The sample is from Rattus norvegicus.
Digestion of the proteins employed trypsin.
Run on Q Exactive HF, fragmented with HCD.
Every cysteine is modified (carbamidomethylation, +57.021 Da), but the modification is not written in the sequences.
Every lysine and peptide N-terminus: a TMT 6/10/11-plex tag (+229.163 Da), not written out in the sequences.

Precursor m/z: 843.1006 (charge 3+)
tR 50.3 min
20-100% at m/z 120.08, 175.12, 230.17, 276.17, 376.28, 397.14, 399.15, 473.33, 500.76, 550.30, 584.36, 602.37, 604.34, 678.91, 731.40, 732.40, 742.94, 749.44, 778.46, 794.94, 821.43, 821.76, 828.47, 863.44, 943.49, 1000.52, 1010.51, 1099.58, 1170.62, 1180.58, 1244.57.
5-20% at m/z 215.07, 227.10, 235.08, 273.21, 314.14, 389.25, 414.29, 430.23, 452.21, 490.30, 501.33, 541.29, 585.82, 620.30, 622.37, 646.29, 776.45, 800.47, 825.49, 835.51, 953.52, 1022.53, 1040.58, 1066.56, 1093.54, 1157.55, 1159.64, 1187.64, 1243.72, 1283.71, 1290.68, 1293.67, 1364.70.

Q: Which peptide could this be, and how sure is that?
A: ALSTPEN(+0.98)GVALSM(+15.99)FMQNTLTR - confident, 99%

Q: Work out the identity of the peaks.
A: 120.08 [imm. F] | 175.12 [y1+] | 227.10 [internal PE] | 230.17 [tag ion] | 235.08 [internal SM(+15.99)] | 273.21 [a1+] | 276.17 [y2+] | 389.25 [y3+] | 399.15 [internal PEN(+0.98)G] | 414.29 [b2+] | 430.23 [internal NTLT] | 473.33 [a3+] | 490.30 [y4+] | 584.36 [b4-H2O+] | 602.37 [b4+] | 604.34 [y5+] | 732.40 [y6+] | 800.47 [a6+] | 828.47 [b6+] | 863.44 [y7+] | 943.49 [b7+] | 1000.52 [b8+] | 1010.51 [y8+] | 1093.54 [y9-CH4SO+] | 1099.58 [b9+] | 1157.55 [y9+] | 1170.62 [b10+] | 1180.58 [y10-CH4SO+] | 1244.57 [y10+] | 1283.71 [b11+] | 1293.67 [y11-CH4SO+] | 1364.70 [y12-CH4SO+]

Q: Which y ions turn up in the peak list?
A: y1, y2, y3, y4, y5, y6, y7, y8, y9 and y10.

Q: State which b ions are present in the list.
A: b2, b4, b6, b7, b8, b9, b10 and b11.